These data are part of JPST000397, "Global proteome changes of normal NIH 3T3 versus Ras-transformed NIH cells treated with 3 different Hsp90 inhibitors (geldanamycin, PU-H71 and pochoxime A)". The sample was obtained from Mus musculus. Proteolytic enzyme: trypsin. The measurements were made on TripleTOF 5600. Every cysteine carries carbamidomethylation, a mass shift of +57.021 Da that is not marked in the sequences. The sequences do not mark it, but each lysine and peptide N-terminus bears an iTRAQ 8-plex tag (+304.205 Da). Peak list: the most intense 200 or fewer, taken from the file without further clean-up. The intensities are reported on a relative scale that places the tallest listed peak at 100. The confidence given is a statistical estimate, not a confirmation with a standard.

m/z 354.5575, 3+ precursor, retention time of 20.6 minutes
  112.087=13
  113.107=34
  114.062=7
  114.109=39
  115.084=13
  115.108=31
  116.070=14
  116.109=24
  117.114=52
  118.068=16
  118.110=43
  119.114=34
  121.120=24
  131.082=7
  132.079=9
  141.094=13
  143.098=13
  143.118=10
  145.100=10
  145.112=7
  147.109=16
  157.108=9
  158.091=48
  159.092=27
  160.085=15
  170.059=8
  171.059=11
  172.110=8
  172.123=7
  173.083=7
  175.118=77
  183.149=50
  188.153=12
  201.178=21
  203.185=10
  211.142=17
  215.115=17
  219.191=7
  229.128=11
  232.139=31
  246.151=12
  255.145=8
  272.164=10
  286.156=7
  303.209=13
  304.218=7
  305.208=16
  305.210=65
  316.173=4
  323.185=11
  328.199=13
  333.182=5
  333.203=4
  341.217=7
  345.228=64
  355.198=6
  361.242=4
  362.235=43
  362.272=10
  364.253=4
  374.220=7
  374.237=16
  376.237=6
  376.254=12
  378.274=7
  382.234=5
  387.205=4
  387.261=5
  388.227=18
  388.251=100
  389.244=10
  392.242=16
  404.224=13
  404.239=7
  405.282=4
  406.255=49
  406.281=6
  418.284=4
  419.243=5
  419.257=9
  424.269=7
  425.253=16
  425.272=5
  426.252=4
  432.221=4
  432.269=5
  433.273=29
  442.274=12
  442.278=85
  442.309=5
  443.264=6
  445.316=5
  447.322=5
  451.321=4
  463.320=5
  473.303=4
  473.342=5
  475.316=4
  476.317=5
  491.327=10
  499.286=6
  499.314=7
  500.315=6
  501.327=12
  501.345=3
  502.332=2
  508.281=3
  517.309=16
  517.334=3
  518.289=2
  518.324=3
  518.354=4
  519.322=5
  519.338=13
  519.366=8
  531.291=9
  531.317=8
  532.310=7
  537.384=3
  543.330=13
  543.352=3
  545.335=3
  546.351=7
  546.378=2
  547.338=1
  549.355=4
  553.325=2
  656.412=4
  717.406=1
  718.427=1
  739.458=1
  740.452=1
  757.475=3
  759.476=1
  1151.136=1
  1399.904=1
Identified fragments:
- 175.118: y1 +R
- 232.139: y2 +G
- 345.228: y3 +L
- 442.278: y4 +P
- 543.330: y5 +T
- 272.164: y5^2
- 656.412: y6 +L
- 406.255: b1 +T
- 519.338: b2 +L
- 157.108: y1-18
- 158.091: y1-17
- 215.115: y2-17
- 328.199: y3-17
- 425.253: y4-17
- 501.327: b2-18
- 425.272: LTPL internal
- 112.087: R-17 immonium
- 305.210: whole tag
- 113.107: tag reporter
- 114.109: tag reporter
- 115.108: tag reporter
- 116.109: tag reporter
- 117.114: tag reporter
- 118.110: tag reporter
- 119.114: tag reporter
- 121.120: tag reporter
- 426.252: y4-17+i
- 502.332: b2-18+i
Candidate: TLTPLGR (85%); alternatively TLTPIGR (10%)
Leucine and isoleucine cannot be told apart here.
PTMs: only the fixed ones
Chemical formula: C40[13C]7H84N13[15N]O13
Monoisotopic mass: 1060.6547 Da
Error: -3.8 ppm
Bonds covered: 6 of 6
Observed mass: 1060.651 Da
Order not shown by the fragments: none